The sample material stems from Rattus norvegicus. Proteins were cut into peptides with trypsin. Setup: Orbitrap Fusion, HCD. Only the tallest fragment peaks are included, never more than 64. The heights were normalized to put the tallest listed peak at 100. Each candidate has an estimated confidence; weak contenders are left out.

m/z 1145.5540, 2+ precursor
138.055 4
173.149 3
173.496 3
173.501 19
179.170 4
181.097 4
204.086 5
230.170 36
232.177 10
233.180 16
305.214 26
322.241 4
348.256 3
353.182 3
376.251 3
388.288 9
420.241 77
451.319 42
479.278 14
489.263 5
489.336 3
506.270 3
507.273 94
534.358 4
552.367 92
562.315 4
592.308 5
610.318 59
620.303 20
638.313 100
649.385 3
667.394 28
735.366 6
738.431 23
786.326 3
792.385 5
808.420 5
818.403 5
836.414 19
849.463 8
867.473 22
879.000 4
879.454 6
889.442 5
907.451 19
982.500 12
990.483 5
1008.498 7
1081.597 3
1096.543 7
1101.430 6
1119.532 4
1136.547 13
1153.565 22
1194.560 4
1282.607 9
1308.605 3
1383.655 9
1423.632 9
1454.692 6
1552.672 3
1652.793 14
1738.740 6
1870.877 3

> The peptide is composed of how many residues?
A total of 16 residues.

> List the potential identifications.
(+304.21)-DSMPTATEGNDEADTK(+304.21) - 99%

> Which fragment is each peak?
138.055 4 ?
173.149 3 ?
173.496 3 ?
173.501 19 ?
179.170 4 ?
181.097 4 ?
204.086 5 ?
230.170 36 ?
232.177 10 ?
233.180 16 ?
305.214 26 tag ion
322.241 4 ?
348.256 3 ?
353.182 3 ?
376.251 3 ?
388.288 9 ?
420.241 77 b1
451.319 42 y1
479.278 14 a2
489.263 5 b2-H2O
489.336 3 ?
506.270 3 ?
507.273 94 b2
534.358 4 y2-H2O
552.367 92 y2
562.315 4 ?
592.308 5 ?
610.318 59 a3
620.303 20 b3-H2O
638.313 100 b3
649.385 3 y3-H2O
667.394 28 y3
735.366 6 b4
738.431 23 y4
786.326 3 ?
792.385 5 ?
808.420 5 a5
818.403 5 b5-H2O
836.414 19 b5
849.463 8 y5-H2O
867.473 22 y5
879.000 4 ?
879.454 6 a6
889.442 5 b6-H2O
907.451 19 b6
982.500 12 y6
990.483 5 b7-H2O
1008.498 7 b7
1081.597 3 ?
1096.543 7 y7
1101.430 6 ?
1119.532 4 b8-H2O
1136.547 13 precursor-H2O 2+
1153.565 22 y8
1194.560 4 b9
1282.607 9 y9
1308.605 3 b10
1383.655 9 y10
1423.632 9 b11
1454.692 6 y11
1552.672 3 b12
1652.793 14 y13
1738.740 6 b14
1870.877 3 y15

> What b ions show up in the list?
b1, b2, b3, b4, b5, b6, b7, b9, b10, b11, b12 and b14.

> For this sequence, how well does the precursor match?
The calculated m/z is 1145.5537, so the error is +0.3 ppm.

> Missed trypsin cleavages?
No missed cleavages.